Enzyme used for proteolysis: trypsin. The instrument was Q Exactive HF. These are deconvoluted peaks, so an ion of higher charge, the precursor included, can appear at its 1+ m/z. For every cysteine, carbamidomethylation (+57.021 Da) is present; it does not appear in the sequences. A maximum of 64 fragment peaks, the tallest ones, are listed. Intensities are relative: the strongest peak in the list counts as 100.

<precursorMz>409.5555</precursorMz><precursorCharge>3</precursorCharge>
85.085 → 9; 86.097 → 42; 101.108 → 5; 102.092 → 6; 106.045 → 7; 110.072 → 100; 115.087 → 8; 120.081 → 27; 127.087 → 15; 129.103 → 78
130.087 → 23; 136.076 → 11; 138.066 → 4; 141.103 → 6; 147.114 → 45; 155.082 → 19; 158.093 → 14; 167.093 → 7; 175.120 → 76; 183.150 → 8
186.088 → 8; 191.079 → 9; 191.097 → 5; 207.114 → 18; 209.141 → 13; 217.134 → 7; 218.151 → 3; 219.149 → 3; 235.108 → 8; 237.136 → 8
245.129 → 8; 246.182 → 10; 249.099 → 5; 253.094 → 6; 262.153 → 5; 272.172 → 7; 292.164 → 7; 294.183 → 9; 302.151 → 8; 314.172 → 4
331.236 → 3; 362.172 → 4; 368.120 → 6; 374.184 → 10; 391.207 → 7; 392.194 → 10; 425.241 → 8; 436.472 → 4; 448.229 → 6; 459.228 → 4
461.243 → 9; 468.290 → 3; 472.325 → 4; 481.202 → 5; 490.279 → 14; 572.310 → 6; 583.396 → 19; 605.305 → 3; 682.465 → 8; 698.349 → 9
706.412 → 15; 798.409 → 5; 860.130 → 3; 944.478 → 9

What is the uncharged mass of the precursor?
1225.645 Da [(m/z − 1.00728) × 3].

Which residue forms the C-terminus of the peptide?
Lysine, written K.

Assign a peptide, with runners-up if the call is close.
  KGPFVDDHLAK: near certain, 99%

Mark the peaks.
imm(L/I) (86.097); a1 (101.108); imm(H) (110.072); imm(F) (120.081); y1-H2O (129.103); y1-NH3 (130.087); y1 (147.114); b4-NH3++ (207.114); y2 (218.151); y5++ (292.164); GPF internal (302.151); y3 (331.236); FVD internal (362.172); DDH internal (368.120); PFVD internal (459.228); y4 (468.290); y6 (698.349); y8 (944.478)

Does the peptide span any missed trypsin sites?
Missed after K1; count 1.

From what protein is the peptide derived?
Small ribosomal subunit protein uS19 (rpsS, A0ABY3Z4J7), residues 7 to 17.

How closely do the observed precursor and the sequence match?
Since the calculated m/z is 409.5558, the error works out to -0.7 ppm.

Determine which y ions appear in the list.
y1, y2, y3, y4, y5, y6 and y8.